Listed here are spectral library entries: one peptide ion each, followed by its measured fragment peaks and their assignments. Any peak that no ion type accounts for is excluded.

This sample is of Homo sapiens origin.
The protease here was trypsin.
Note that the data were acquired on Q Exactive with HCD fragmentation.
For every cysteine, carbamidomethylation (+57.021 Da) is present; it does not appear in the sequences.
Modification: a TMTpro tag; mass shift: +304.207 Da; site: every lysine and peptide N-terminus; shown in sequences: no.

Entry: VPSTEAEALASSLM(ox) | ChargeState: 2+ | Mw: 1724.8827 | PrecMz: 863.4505
peak_mz & relative abundance & Annotation \\
102.055 & 1514 & imm. E \\
157.134 & 351 & internal-AL-CO \\
166.053 & 6689 & y1 \\
173.092 & 265 & internal-EA-CO \\
173.129 & 494 & internal-SL-CO \\
183.077 & 264 & internal-EA-H2O \\
185.129 & 600 & internal-AL \\
201.087 & 2466 & internal-EA \\
201.123 & 252 & internal-SL \\
213.087 & 191 & internal-TE-H2O \\
215.139 & 797 & y2-CH4SO \\
231.098 & 235 & internal-TE \\
272.124 & 497 & internal-AEA \\
279.138 & 2710 & y2 \\
305.214 & 892 & cleaved tag \\
312.119 & 250 & internal-EAE-H2O \\
330.130 & 292 & internal-EAE \\
366.170 & 452 & y3 \\
376.288 & 1990 & a1 \\
404.283 & 10000 & b1 \\
415.183 & 560 & internal-PSTE \\
453.202 & 313 & y4 \\
486.220 & 464 & internal-PSTEA \\
570.359 & 315 & b3-H2O \\
588.369 & 1006 & b3 \\
615.263 & 983 & internal-PSTEAE \\
671.406 & 958 & b4-H2O \\
689.416 & 1396 & b4 \\
790.464 & 180 & a5 \\
800.448 & 278 & b5-H2O \\
818.459 & 3206 & b5 \\
889.496 & 1417 & b6 \\
1018.539 & 1440 & b7 \\
1089.576 & 1876 & b8 \\
1202.661 & 495 & b9 \\
1273.696 & 169 & b10 \\
//
Probability correct: 0.99